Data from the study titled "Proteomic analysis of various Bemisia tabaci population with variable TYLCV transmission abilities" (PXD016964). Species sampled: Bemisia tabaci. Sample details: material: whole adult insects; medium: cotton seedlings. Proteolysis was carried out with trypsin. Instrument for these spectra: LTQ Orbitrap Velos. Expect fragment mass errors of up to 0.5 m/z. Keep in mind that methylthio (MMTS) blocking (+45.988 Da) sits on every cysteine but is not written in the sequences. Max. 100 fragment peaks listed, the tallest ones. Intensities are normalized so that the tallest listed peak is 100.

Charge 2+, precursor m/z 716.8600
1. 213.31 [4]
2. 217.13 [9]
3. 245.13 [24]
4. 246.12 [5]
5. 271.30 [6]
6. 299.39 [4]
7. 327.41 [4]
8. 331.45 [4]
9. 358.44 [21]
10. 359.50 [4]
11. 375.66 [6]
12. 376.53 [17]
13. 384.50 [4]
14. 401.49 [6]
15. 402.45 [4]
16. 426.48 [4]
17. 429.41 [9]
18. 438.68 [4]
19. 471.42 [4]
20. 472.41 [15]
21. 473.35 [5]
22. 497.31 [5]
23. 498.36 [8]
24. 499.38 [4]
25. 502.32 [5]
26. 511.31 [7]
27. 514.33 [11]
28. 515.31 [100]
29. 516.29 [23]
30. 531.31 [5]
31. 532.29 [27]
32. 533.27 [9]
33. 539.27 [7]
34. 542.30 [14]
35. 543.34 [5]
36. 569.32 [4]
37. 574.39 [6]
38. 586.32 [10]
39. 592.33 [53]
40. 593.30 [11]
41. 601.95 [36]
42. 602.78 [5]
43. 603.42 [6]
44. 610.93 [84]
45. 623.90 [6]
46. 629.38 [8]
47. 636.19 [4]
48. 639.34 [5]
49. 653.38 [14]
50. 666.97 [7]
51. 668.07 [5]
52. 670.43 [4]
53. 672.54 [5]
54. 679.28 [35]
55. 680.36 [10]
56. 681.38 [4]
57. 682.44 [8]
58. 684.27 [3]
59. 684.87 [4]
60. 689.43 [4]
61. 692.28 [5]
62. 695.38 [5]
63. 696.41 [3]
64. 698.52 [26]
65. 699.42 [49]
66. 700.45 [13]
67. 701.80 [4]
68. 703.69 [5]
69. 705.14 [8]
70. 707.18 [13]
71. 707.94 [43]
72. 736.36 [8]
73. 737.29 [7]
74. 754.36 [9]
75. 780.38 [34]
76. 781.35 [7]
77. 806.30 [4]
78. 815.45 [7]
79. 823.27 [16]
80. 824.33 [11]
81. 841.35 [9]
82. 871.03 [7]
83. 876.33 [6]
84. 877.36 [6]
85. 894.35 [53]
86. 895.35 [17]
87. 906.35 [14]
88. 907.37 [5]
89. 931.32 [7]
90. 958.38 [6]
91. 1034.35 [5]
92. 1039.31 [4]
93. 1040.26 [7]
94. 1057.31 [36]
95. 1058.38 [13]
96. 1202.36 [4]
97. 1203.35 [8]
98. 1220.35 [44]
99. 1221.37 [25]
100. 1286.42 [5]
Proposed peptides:
* VIYYNTSPGSGFK | 0.99
Modifications: none; Elemental formula: C67H97N15O20; Theoretical neutral mass: 1431.7034 Da; Mass error: +1.4 ppm; Matched intensity: 46%; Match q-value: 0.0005; Precursor neutral mass: 1431.705 Da; Order taken from the database: V1-I2, P8-K13
Peaks accounted for: 213.31 = b2+; 511.31 = a4+; 539.27 = b4+; 574.39 = y6-H2O+; 592.33 = y6+; 593.30 = y6+ M+1; 601.95 = y11-H2O++; 610.93 = y11++; 636.19 = b5-NH3+; 653.38 = b5+; 679.28 = y7+; 680.36 = y7+ M+1; 707.94 = prec-H2O++; 736.36 = b6-H2O+; 754.36 = b6+; 780.38 = y8+; 781.35 = y8+ M+1; 823.27 = b7-H2O+; 841.35 = b7+; 876.33 = y9-H2O+; 894.35 = y9+; 895.35 = y9+ M+1; 1057.31 = y10+; 1058.38 = y10+ M+1; 1220.35 = y11+; 1221.37 = y11+ M+1